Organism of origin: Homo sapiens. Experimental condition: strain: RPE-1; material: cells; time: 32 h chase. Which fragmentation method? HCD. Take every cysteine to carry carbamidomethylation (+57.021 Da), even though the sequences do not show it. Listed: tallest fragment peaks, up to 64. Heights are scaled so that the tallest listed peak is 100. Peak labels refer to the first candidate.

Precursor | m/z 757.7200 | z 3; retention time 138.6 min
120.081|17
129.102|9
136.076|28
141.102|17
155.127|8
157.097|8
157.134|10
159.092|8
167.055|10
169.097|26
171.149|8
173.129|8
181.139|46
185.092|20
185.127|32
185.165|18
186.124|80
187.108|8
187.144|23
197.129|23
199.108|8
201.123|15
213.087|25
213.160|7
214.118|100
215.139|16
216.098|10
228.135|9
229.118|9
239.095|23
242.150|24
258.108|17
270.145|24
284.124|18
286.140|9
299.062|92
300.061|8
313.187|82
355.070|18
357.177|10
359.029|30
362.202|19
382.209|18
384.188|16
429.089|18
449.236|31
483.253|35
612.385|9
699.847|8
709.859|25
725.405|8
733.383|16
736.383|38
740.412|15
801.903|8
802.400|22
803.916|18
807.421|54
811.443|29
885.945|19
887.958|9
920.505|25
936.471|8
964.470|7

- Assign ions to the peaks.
  362.20 y(3) +SQK
449.24 y(4) +S
736.38 y(7) +SSL
807.42 y(8) +A
920.51 y(9) +L
709.86 y(14) 2+
801.90 y(16) 2+ +PS
885.95 y(18) 2+ +PA
936.47 y(19) 2+ +T
214.12 b(2) +NV
313.19 b(3) +V
129.10 y(1)-H2O
382.21 b(4)-H2O
483.25 b(5)-H2O
186.12 a(2)
270.15 TPA internal
284.12 PDA internal
286.14 STP internal
357.18 STPA internal

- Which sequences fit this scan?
  1. NVVSTPAPSPDASQLASSLSSQK | high